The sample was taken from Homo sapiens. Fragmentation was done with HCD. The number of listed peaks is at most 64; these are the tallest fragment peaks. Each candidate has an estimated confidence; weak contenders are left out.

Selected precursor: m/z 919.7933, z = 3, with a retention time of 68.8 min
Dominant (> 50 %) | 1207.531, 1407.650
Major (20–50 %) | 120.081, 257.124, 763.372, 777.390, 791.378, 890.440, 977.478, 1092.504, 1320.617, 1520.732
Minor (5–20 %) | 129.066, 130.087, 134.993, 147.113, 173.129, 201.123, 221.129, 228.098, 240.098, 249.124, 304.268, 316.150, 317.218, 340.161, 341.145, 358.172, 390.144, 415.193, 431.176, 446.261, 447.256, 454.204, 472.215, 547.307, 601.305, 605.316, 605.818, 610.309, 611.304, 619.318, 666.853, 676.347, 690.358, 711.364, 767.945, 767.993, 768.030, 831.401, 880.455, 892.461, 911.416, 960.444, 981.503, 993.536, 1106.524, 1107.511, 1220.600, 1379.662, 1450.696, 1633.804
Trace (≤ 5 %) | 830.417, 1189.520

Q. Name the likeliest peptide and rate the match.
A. PVM(+15.99)KTFKEFLLSLDDSVDETEAVK
Conf.: 90%

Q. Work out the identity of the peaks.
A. [(120.081, "Imm-F"), (130.087, "y1-NH3"), (147.113, "y1"), (173.129, "internal LS-CO"), (201.123, "internal LS"), (221.129, "internal TF-CO"), (249.124, "internal TF"), (316.150, "internal SLD"), (317.218, "y3"), (431.176, "internal SLDD"), (446.261, "y4"), (547.307, "y5"), (676.347, "y6"), (791.378, "y7"), (890.440, "y8"), (960.444, "y9-NH3"), (977.478, "y9"), (1092.504, "y10"), (1189.520, "y11-H2O"), (1207.531, "y11"), (1320.617, "y12"), (1407.650, "y13"), (1520.732, "y14"), (1633.804, "y15")]

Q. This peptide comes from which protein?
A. Serrate RNA effector molecule homolog (SRRT, Q9BXP5), residues 147 to 170.